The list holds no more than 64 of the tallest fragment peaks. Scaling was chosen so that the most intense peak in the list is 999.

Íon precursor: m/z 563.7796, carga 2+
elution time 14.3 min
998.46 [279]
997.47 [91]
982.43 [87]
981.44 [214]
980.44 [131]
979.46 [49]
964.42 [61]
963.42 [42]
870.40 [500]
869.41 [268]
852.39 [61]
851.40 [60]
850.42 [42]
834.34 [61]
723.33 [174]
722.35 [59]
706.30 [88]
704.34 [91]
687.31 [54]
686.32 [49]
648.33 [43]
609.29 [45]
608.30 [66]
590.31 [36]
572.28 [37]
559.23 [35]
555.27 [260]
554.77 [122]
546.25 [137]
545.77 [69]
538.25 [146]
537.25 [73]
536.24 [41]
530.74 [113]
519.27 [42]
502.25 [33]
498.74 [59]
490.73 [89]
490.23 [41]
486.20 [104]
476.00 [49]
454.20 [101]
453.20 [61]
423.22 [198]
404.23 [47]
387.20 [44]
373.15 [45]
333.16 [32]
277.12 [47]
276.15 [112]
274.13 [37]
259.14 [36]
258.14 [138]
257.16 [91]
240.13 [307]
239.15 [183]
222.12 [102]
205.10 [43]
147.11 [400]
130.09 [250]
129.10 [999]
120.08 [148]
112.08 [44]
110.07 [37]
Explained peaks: 129.10 (y1-H2O); 870.40 (y7); 147.11 (y1); 240.13 (b2-NH3); 998.46 (y8); 555.27 (p-NH3^2+); 130.09 (y1-NH3); 423.22 (y3); 239.15 (b2-H2O); 723.33 (y6); 120.08 (immonium F); 538.25 (y4); 258.14 (y2-H2O); 980.44 (b8); 554.77 (p-H2O^2+); 276.15 (y2); 704.34 (b6); 257.16 (b2); 490.73 (b8^2+); 706.30 (y6-NH3); 852.39 (y7-H2O); 851.40 (b7); 687.31 (b6-NH3); 686.32 (b6-H2O); 277.12 (internal FE); 404.23 (b3); 609.29 (y5); 387.20 (b3-NH3); 963.42 (b8-NH3); 572.28 (b5-NH3); 333.16 (internal FNA)
Best match: KQFNAN(+0.98)FEK
Reliability: 0.99
Mods: deamidation on N6 | Chemical formula: C51H75N13O16 | Monoisotopic mass: 1125.5455 Da | Error: -0.7 ppm | Intensity explained: 69% | Taxon: Escherichia coli | Measured neutral mass: 1125.545 Da | Order not fixed by the main ion series: none

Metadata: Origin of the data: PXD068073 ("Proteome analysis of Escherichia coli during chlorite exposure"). The analysed material came from Escherichia coli. Peptides were produced with trypsin as the protease. MS instrument: Orbitrap Astral.